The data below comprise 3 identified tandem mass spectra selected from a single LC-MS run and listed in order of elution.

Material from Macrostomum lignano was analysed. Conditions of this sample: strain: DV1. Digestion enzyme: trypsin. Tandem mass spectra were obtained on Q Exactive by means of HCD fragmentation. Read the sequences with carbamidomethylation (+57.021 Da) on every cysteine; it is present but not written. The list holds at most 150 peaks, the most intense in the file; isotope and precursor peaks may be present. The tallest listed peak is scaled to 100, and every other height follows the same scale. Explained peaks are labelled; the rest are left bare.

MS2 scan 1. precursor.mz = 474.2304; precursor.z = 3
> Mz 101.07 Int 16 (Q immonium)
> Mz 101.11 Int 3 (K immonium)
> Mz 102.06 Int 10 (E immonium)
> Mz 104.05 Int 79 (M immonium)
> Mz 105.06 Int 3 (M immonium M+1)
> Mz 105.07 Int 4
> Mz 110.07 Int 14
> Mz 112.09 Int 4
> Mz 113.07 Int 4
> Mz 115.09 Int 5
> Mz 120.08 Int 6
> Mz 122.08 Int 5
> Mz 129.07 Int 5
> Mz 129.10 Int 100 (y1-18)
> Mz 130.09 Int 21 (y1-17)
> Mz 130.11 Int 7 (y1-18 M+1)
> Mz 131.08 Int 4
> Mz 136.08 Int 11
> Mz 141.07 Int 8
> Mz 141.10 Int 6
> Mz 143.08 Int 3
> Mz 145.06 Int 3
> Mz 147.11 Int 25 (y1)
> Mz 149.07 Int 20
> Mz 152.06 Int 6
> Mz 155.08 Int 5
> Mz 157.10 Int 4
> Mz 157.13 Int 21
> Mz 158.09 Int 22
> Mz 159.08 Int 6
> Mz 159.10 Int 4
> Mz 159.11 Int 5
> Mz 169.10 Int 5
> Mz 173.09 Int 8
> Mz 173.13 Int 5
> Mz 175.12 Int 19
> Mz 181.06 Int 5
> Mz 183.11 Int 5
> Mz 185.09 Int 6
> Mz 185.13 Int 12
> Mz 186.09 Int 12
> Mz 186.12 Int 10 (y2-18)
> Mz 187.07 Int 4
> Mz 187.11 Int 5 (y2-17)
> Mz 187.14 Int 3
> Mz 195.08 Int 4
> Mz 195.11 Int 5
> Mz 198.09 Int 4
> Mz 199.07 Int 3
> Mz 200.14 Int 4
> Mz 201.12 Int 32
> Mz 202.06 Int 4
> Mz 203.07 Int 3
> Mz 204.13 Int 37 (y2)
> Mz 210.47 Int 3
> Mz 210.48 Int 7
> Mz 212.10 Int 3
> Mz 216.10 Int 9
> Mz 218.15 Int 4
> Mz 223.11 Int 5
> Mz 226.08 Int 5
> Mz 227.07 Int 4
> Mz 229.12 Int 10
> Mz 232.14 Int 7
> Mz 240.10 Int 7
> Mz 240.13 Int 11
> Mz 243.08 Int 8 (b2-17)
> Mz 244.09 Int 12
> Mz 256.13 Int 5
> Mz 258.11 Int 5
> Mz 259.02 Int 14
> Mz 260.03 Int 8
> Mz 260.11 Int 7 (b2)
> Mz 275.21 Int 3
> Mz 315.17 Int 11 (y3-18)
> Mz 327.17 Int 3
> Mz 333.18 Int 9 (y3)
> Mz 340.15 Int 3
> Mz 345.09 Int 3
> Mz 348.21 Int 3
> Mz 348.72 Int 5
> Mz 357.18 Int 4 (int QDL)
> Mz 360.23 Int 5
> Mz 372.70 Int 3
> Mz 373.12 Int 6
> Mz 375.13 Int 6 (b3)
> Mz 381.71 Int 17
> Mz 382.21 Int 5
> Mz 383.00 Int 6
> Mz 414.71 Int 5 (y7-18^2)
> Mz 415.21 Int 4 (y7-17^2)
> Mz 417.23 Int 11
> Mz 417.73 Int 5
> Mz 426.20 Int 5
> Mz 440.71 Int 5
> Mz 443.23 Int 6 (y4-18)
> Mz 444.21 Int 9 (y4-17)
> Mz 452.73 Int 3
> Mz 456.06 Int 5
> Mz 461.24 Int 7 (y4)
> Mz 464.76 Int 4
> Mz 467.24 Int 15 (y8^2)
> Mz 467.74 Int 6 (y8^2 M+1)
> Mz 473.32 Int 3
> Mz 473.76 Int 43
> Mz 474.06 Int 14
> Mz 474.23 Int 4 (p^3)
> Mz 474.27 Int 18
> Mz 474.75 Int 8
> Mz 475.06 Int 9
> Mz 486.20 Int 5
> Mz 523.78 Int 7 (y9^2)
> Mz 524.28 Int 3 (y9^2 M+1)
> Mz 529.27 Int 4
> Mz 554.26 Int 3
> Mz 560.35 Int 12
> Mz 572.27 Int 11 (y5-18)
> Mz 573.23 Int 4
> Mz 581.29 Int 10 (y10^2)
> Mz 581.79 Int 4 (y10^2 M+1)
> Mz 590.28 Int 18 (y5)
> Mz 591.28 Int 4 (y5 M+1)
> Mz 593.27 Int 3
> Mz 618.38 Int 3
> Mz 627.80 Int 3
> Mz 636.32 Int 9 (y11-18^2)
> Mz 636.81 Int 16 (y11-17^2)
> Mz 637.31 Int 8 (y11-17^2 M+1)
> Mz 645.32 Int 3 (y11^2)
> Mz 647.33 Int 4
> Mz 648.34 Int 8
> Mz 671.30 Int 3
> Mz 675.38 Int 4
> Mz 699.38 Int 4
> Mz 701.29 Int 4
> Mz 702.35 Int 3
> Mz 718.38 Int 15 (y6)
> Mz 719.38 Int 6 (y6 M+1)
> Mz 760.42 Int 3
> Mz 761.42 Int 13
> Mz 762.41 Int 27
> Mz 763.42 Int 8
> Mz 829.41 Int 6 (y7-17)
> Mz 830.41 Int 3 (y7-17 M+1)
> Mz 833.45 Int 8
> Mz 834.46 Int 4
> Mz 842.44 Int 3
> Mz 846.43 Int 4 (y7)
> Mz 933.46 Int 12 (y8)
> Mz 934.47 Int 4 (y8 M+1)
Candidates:
1. MQDLSQKEQEGK (confident)
Mods: none | Molecular formula: C57H97N17O23S | Bonds covered: 11 of 11 | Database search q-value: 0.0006

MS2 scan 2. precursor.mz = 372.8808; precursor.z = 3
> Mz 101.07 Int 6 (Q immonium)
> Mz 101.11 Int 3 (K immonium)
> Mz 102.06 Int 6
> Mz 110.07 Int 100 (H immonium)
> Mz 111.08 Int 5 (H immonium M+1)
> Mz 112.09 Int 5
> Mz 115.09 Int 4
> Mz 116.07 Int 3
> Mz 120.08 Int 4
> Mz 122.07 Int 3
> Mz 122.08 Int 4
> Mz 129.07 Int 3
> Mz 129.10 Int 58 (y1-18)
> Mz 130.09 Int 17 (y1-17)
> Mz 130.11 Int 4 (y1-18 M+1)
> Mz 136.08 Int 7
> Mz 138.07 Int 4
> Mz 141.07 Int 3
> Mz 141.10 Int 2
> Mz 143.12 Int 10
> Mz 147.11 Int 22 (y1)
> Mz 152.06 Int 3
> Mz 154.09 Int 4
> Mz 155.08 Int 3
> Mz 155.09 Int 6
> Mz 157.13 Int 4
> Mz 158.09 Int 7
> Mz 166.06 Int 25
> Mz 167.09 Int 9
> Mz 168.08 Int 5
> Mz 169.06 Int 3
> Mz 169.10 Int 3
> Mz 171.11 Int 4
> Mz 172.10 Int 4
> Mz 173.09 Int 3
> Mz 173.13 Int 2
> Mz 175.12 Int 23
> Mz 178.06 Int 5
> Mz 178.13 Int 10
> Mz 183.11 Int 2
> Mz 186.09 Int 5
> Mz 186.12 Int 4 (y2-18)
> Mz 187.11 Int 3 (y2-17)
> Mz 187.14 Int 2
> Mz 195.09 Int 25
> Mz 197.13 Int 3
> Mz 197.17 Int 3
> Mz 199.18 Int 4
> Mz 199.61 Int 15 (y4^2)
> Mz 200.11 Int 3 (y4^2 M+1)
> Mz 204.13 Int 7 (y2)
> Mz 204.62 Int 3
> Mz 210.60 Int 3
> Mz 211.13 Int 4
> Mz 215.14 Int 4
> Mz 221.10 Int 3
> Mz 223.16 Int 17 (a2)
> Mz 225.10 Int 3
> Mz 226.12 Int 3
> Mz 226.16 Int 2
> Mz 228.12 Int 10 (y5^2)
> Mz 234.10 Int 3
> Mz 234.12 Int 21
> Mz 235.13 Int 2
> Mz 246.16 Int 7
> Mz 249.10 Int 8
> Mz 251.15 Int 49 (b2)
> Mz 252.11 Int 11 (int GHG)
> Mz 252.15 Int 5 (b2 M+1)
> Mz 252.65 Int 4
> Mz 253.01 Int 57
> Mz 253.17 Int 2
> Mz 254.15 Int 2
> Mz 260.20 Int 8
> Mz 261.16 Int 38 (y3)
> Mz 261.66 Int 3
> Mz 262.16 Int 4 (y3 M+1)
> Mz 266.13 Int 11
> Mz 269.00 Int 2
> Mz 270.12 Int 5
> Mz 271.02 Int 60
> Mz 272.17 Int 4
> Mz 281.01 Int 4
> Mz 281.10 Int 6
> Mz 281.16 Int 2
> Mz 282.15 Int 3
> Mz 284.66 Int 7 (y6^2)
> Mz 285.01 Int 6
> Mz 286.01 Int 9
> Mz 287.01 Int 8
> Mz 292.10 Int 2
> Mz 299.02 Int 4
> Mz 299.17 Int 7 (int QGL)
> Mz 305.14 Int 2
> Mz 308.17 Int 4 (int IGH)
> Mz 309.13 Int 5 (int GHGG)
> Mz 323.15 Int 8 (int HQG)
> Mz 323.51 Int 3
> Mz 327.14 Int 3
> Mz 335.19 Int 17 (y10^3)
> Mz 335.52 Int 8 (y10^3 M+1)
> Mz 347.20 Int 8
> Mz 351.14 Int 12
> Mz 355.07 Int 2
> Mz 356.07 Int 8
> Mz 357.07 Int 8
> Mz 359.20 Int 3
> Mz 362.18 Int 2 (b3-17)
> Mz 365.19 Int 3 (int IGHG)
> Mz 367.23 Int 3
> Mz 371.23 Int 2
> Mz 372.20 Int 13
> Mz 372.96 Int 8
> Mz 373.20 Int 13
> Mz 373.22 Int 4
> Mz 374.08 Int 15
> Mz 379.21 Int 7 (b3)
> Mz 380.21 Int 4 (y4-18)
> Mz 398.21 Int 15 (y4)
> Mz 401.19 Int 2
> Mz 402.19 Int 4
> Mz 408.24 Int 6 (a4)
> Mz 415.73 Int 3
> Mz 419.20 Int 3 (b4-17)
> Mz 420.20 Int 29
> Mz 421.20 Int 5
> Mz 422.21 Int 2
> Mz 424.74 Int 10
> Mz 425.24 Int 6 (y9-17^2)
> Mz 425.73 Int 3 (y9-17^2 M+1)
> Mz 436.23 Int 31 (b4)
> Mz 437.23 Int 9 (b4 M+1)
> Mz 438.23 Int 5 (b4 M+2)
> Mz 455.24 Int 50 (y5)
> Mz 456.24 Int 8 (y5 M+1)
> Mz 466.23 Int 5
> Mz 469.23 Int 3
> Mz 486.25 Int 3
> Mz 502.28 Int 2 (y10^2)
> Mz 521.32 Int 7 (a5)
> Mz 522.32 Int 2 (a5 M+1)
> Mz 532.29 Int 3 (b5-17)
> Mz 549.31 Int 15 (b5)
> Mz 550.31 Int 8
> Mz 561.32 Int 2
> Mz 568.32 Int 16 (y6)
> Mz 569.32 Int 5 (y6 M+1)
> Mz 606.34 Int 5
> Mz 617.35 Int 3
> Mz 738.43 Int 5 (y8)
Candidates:
1. LHQGLIGHGGK (confident)
Mods: none | Molecular formula: C49H81N17O13 | Bonds covered: 10 of 10 | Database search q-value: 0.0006

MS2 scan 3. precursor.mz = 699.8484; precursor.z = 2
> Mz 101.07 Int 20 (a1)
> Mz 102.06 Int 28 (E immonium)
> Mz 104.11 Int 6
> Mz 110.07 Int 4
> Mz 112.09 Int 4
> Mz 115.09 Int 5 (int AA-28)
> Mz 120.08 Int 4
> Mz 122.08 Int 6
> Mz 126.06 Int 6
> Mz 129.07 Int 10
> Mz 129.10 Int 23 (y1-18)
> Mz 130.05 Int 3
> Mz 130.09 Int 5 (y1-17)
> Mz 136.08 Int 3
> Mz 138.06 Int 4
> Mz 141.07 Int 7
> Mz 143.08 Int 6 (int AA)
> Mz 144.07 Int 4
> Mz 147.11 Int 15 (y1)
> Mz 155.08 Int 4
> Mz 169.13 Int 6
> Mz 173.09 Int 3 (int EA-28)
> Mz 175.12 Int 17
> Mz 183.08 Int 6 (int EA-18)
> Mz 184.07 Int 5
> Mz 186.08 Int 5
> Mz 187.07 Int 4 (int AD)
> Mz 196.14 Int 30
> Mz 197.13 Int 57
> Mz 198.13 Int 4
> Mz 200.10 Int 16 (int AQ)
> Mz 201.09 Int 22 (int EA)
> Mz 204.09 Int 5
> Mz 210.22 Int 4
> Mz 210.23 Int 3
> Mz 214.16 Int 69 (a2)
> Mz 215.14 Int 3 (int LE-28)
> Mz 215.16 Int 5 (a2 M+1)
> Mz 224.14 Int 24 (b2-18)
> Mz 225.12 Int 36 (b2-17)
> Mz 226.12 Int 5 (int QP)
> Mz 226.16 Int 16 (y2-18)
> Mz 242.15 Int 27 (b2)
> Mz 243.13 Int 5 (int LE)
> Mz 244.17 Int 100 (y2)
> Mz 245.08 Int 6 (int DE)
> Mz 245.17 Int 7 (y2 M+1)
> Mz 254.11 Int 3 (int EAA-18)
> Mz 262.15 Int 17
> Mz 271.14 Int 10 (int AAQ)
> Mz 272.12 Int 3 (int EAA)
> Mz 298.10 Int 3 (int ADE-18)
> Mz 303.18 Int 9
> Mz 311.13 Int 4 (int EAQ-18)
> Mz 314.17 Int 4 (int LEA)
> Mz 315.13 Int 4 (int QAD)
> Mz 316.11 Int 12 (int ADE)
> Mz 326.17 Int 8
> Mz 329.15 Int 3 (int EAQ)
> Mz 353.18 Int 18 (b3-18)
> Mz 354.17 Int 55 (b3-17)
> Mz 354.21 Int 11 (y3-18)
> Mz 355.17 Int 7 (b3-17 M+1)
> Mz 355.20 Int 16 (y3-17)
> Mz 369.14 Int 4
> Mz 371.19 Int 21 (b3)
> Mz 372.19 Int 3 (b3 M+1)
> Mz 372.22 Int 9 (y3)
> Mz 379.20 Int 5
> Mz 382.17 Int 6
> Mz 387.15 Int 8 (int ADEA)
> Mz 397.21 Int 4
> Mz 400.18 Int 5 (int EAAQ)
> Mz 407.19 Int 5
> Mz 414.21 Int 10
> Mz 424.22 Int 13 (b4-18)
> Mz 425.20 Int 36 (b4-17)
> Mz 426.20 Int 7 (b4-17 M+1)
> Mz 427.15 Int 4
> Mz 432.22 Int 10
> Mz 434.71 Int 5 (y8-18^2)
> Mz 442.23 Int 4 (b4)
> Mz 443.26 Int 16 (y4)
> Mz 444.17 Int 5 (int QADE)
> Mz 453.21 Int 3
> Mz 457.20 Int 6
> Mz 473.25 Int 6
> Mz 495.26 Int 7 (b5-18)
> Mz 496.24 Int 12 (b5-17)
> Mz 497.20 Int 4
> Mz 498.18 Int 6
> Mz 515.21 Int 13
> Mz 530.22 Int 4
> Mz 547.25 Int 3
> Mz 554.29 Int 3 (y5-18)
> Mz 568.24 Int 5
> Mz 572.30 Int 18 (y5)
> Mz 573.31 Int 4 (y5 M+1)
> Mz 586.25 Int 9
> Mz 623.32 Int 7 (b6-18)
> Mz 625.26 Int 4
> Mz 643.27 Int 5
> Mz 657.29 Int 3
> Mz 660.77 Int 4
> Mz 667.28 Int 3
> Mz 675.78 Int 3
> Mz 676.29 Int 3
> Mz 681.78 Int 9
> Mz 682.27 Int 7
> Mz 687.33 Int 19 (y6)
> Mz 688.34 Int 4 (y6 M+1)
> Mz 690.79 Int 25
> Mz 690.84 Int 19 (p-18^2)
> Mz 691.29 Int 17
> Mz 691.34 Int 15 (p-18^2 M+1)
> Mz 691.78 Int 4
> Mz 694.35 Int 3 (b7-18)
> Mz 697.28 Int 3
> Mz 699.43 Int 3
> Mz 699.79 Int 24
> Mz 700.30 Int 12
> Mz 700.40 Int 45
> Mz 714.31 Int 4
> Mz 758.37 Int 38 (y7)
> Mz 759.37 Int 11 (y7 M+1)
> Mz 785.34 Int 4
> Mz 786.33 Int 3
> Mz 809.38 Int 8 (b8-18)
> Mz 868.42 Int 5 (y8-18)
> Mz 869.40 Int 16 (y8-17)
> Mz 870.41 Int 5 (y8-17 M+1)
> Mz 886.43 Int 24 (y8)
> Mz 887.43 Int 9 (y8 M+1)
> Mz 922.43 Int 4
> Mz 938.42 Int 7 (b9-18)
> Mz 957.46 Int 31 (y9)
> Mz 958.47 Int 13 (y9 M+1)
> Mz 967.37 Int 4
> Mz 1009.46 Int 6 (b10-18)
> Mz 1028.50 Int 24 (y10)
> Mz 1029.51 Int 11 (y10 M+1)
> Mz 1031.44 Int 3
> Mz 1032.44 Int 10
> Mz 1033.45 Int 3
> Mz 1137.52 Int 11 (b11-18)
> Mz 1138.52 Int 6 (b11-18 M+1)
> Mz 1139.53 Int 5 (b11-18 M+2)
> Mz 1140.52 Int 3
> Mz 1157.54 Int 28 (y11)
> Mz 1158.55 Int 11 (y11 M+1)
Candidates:
1. QLEAAQADEAQPK (confident)
Mods: none | Molecular formula: C58H95N17O23 | Bonds covered: 11 of 12 | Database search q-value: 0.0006